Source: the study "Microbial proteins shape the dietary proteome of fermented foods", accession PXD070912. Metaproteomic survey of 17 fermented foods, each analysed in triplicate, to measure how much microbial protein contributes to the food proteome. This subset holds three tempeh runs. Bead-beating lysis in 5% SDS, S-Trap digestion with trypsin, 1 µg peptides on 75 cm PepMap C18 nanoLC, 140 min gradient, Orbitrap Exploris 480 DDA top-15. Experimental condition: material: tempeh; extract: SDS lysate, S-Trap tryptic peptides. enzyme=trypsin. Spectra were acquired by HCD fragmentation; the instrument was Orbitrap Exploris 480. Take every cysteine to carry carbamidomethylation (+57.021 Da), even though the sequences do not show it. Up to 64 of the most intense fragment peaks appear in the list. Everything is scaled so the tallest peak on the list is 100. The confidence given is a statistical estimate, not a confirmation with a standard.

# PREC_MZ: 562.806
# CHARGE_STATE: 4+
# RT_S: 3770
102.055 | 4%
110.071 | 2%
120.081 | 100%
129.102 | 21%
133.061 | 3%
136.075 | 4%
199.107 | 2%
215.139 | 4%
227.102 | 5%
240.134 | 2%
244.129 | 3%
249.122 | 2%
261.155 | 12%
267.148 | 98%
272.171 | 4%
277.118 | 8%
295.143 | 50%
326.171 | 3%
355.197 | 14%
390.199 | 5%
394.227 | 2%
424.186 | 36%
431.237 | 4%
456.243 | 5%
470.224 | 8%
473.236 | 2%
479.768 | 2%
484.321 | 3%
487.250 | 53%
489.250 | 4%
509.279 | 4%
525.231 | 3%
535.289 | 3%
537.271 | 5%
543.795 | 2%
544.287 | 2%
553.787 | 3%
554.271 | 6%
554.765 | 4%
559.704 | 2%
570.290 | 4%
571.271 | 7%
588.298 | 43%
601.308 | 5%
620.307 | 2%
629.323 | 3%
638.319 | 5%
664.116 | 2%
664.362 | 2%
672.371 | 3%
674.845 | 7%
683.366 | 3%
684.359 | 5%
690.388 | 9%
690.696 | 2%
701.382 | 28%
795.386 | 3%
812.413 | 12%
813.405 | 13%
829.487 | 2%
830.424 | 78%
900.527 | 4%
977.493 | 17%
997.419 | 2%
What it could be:
  AVLHPTAPLFDQESQTLKPR (confidence 90%)
Modifications: none | Theoretical neutral mass: 2247.2012 Da | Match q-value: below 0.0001
Annotated peaks: [(272.171, "y2"), (829.487, "y7"), (479.768, "y8(2+)"), (543.795, "y9(2+)"), (601.308, "y10(2+)"), (674.845, "y11(2+)"), (690.388, "b7"), (394.227, "b8(2+)"), (900.527, "b9"), (535.289, "y9-NH3(2+)"), (102.055, "immonium E"), (110.071, "immonium H"), (120.081, "immonium F")]